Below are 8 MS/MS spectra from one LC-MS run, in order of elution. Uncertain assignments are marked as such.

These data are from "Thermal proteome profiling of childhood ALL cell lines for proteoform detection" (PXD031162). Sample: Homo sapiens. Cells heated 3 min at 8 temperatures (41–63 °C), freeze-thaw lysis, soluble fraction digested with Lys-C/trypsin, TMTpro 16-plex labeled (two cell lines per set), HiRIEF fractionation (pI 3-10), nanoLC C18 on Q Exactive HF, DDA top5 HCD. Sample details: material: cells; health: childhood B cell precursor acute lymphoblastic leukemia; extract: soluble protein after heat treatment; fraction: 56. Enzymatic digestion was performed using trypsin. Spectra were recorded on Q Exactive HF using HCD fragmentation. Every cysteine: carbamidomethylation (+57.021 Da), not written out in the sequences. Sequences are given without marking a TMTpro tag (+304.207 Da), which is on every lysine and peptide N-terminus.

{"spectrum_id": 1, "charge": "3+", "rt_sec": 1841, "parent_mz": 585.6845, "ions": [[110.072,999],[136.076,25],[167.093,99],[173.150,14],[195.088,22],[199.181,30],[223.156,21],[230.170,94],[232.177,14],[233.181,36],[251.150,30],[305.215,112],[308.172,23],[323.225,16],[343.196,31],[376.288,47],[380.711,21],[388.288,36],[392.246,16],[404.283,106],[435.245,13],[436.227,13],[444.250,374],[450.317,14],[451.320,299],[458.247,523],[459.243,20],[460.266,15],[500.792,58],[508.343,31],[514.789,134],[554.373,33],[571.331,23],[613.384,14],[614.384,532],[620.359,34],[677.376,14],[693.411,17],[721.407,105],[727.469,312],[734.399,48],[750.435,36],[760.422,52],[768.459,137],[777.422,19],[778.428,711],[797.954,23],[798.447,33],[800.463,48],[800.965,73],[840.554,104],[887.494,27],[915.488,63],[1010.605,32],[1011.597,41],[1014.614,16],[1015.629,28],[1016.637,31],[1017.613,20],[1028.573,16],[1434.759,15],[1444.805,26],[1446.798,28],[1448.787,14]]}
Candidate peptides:
1. SSLEGHIYLK, 50%
2. SSLEGHILYK, 45%
Measured neutral mass: 1754.032 Da
Ions assigned under the best match: 110.07 immonium H | 136.08 immonium Y | 167.09 internal GH-CO | 195.09 internal GH | 223.16 internal HI-CO | 251.15 internal HI | 305.22 tag ion | 308.17 internal GHI | 392.25 b(1) | 451.32 y(1) | 458.25 b(6)++ | 514.79 b(7)++ | 693.41 a(4) | 721.41 b(4) | 727.47 y(3) | 750.44 a(5) | 760.42 b(5)-H2O | 778.43 b(5) | 840.55 y(4) | 887.49 a(6) | 915.49 b(6) | 1017.61 y(6)-NH3 | 1028.57 b(7)

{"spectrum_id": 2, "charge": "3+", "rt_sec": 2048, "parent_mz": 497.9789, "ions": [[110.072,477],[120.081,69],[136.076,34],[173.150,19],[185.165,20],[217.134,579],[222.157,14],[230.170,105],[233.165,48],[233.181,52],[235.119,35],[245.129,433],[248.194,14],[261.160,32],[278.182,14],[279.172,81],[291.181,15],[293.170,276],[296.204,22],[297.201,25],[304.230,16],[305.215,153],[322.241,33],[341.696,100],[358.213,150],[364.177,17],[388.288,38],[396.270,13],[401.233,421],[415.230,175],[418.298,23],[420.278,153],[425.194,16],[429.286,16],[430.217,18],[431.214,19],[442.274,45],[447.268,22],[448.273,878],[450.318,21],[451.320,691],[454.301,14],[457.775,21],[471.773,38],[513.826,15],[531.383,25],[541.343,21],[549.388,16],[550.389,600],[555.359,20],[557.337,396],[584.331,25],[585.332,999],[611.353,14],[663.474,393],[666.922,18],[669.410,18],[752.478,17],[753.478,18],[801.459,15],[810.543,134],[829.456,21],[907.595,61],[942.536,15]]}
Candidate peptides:
1. E(+14.02)HPFLVK, 90%
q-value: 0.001
Measured neutral mass: 1490.915 Da
Ions assigned: 110.07 immonium H | 120.08 immonium F | 217.13 internal PF-CO | 233.17 internal FL-CO | 235.12 internal HP | 245.13 internal PF | 261.16 internal FL | 293.17 b(2)++ | 305.22 tag ion | 341.70 b(3)++ | 358.21 internal PFL | 415.23 b(4)++ | 420.28 a(1) | 448.27 b(1) | 451.32 y(1) | 454.30 y(5)++ | 471.77 b(5)++ | 550.39 y(2) | 557.34 a(2) | 585.33 b(2) | 663.47 y(3) | 801.46 a(4) | 810.54 y(4) | 829.46 b(4) | 907.60 y(5) | 942.54 b(5)

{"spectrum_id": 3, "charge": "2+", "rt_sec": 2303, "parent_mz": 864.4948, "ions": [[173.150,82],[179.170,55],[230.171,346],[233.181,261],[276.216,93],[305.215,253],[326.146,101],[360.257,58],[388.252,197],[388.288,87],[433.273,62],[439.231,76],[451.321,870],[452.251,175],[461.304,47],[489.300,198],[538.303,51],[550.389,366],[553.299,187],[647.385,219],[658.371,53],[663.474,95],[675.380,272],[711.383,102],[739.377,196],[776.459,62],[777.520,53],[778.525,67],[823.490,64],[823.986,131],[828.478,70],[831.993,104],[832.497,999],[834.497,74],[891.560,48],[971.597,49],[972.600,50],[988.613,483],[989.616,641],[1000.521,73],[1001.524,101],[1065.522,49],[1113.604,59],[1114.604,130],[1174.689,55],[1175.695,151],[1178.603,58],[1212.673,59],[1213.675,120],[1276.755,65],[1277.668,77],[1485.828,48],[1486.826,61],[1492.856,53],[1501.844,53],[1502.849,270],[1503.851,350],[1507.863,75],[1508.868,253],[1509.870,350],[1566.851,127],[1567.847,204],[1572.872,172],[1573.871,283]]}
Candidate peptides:
1. M(+15.99)TWPNNIVK isolated at M+1, 99%
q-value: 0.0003
Measured neutral mass: 1726.975 Da (M+1 peak)
Ions assigned: 305.22 tag ion | 326.15 internal PNN | 439.23 internal PNNI | 451.32 y(1) | 452.25 b(1) | 489.30 b(2)-CH4SO | 538.30 internal PNNIV | 550.39 y(2) | 553.30 b(2) | 663.47 y(3) | 675.38 b(3)-CH4SO | 711.38 a(3) | 739.38 b(3) | 777.52 y(4) | 778.53 y(4) M+1 | 831.99 parent-CH4SO++ | 832.50 parent-CH4SO++ M+1 | 891.56 y(5) | 988.61 y(6) | 989.62 y(6) M+1 | 1000.52 b(6)-CH4SO | 1001.52 b(6)-CH4SO M+1 | 1113.60 b(7)-CH4SO | 1114.60 b(7)-CH4SO M+1 | 1174.69 y(7) | 1175.70 y(7) M+1 | 1212.67 b(8)-CH4SO | 1213.68 b(8)-CH4SO M+1

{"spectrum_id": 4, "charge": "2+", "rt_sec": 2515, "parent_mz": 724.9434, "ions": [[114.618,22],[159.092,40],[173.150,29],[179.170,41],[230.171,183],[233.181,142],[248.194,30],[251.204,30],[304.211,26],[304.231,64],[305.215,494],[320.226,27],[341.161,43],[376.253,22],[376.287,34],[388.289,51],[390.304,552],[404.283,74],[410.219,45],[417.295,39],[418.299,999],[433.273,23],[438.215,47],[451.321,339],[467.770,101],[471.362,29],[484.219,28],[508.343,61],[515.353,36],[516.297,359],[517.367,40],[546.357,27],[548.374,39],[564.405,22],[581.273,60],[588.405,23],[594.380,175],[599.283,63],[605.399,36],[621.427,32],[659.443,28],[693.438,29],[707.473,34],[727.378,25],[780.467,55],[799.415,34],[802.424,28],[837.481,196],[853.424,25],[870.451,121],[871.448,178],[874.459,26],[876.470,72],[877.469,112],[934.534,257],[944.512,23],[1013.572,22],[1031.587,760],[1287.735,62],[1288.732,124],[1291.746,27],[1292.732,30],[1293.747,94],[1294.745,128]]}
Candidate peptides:
1. LPPGWE(+14.02)K, 90%
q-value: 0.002
Measured neutral mass: 1447.872 Da
Ions assigned: 159.09 immonium W | 305.22 tag ion | 341.16 internal PGW | 390.30 a(1) | 418.30 b(1) | 438.22 internal PPGW | 451.32 y(1) | 467.77 y(5)++ | 484.22 internal PGWE(+14.02) | 515.35 b(2) | 516.30 y(6)++ | 581.27 internal PPGWE(+14.02) | 594.38 y(2) | 837.48 y(4) | 934.53 y(5) | 1013.57 y(6)-H2O | 1031.59 y(6)

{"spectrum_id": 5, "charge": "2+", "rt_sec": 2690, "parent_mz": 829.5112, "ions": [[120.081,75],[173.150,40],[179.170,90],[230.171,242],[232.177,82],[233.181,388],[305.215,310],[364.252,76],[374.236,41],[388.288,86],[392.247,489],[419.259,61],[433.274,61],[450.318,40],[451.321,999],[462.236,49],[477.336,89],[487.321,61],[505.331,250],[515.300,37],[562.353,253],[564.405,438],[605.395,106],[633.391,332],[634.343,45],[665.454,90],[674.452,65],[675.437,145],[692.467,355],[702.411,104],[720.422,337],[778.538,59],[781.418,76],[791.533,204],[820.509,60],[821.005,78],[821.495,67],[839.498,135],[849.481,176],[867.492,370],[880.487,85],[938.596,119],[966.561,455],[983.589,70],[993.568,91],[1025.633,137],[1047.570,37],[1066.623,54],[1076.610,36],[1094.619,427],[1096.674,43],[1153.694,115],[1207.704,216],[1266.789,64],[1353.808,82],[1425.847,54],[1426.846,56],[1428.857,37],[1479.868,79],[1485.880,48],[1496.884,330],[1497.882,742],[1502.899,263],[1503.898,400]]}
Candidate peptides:
1. SLGASFVQIK, 99%
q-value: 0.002
Measured neutral mass: 1657.008 Da
Cleavage: one end was not made by the enzyme
Ions assigned: 120.08 immonium F | 305.22 tag ion | 364.25 a(1) | 392.25 b(1) | 451.32 y(1) | 462.24 internal SFVQ | 477.34 a(2) | 487.32 b(2)-H2O | 505.33 b(2) | 562.35 b(3) | 564.41 y(2) | 605.40 a(4) | 633.39 b(4) | 674.45 y(3)-H2O | 675.44 y(3)-NH3 | 692.47 y(3) | 702.41 b(5)-H2O | 720.42 b(5) | 791.53 y(4) | 820.51 parent-H2O++ | 821.01 parent-NH3++ | 839.50 a(6) | 849.48 b(6)-H2O | 867.49 b(6) | 938.60 y(5) | 966.56 b(7) | 1025.63 y(6) | 1066.62 a(8) | 1076.61 b(8)-H2O | 1094.62 b(8) | 1096.67 y(7) | 1153.69 y(8) | 1207.70 b(9)

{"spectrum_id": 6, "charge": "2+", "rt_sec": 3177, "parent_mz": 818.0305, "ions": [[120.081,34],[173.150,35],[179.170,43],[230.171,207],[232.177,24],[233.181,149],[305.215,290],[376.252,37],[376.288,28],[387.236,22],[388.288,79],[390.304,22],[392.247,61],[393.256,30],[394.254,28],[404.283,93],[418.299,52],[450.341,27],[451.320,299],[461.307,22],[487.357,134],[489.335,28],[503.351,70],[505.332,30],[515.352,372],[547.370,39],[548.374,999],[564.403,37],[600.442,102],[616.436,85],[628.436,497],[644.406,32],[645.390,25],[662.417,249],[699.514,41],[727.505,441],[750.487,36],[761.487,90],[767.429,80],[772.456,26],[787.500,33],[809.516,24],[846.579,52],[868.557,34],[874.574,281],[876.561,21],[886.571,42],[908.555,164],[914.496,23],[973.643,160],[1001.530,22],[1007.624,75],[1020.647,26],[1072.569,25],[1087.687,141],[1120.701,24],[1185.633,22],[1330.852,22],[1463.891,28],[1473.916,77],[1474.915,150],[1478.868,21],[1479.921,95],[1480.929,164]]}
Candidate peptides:
1. PLLVFVNPK, 99%
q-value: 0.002
Measured neutral mass: 1634.046 Da
Cleavage: one end was not made by the enzyme
Ions assigned: 120.08 immonium F | 305.22 tag ion | 451.32 y(1) | 487.36 a(2) | 515.35 b(2) | 548.37 y(2) | 600.44 a(3) | 628.44 b(3) | 644.41 y(3)-H2O | 645.39 y(3)-NH3 | 662.42 y(3) | 699.51 a(4) | 727.51 b(4) | 761.49 y(4) | 809.52 parent-NH3++ | 846.58 a(5) | 874.57 b(5) | 908.56 y(5) | 973.64 b(6) | 1007.62 y(6) | 1087.69 b(7) | 1120.70 y(7)

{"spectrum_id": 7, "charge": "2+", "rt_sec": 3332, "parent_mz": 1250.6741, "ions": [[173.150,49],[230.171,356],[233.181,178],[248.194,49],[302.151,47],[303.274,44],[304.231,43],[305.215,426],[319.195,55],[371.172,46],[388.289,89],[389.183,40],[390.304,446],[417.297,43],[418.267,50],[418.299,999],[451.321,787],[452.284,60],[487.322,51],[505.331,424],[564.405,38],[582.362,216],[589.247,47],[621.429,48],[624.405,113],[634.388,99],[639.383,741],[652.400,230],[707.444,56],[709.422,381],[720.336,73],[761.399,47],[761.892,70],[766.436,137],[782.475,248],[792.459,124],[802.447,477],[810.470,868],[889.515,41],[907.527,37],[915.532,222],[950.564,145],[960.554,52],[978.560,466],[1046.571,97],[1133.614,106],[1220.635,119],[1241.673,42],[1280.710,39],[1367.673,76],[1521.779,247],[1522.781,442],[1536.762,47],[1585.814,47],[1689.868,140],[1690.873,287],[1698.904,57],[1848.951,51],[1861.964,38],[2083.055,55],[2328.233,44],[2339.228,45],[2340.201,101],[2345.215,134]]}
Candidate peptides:
1. ISFGTPAPGFSSMLYGMK isolated at M+1, 99%
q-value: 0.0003
Measured neutral mass: 2499.334 Da (M+1 peak)
Ions assigned: 302.15 internal PGF | 305.22 tag ion | 389.18 internal PGFS | 390.30 a(1) | 418.30 b(1) | 451.32 y(1) | 487.32 b(2)-H2O | 505.33 b(2) | 582.36 y(2) | 624.41 a(3) | 634.39 b(3)-H2O | 639.38 y(3) | 652.40 b(3) | 709.42 b(4) | 761.40 y(11)++ | 782.48 a(5) | 792.46 b(5)-H2O | 802.45 y(4) | 810.47 b(5) | 889.52 b(6)-H2O | 907.53 b(6) | 915.53 y(5) | 950.56 a(7) | 960.55 b(7)-H2O | 978.56 b(7) | 1046.57 y(6) | 1133.61 y(7) | 1220.64 y(8) | 1521.78 y(11) | 1522.78 y(11) M+1 | 1689.87 y(13) | 1690.87 y(13) M+1

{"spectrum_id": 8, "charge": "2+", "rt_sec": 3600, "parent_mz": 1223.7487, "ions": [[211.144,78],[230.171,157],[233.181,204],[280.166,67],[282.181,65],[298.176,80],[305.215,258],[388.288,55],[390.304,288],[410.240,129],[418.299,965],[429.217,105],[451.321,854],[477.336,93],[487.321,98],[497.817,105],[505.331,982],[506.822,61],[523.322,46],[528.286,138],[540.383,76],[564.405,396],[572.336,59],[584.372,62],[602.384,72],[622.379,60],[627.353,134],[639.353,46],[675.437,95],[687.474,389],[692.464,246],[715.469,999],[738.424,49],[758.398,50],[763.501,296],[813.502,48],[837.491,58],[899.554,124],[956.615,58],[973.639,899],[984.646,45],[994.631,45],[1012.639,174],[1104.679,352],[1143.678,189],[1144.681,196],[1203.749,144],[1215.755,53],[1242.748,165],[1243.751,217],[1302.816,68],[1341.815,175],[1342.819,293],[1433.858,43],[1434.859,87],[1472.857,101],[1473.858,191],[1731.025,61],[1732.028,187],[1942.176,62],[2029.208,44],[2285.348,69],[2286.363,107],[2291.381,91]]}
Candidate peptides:
1. LSPLPSLMVVMPLAQIK isolated at M+1, 99%
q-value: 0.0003
Measured neutral mass: 2445.483 Da (M+1 peak)
Ions assigned: 211.14 internal PL | 280.17 internal SPL-H2O | 282.18 internal PLA | 298.18 internal SPL | 305.22 tag ion | 390.30 a(1) | 410.24 internal PLAQ | 418.30 b(1) | 429.22 internal PSLM | 451.32 y(1) | 477.34 a(2) | 487.32 b(2)-H2O | 505.33 b(2) | 523.32 internal PLAQI | 528.29 internal PSLMV | 564.41 y(2) | 584.37 b(3)-H2O | 602.38 b(3) | 627.35 internal PSLMVV | 639.35 internal PLPSLM | 675.44 y(3)-NH3 | 687.47 a(4) | 692.46 y(3) | 715.47 b(4) | 763.50 y(4) | 899.55 b(6) | 956.62 y(6)-NH3 | 973.64 y(6) | 984.65 a(7) | 994.63 b(7)-H2O | 1012.64 b(7) | 1104.68 y(7) | 1143.68 b(8) | 1144.68 b(8) M+1 | 1203.75 y(8) | 1242.75 b(9) | 1243.75 b(9) M+1 | 1302.82 y(9) | 1341.82 b(10) | 1342.82 b(10) M+1 | 1433.86 y(10) | 1434.86 y(10) M+1 | 1472.86 b(11) | 1473.86 b(11) M+1 | 1731.03 y(13) | 1732.03 y(13) M+1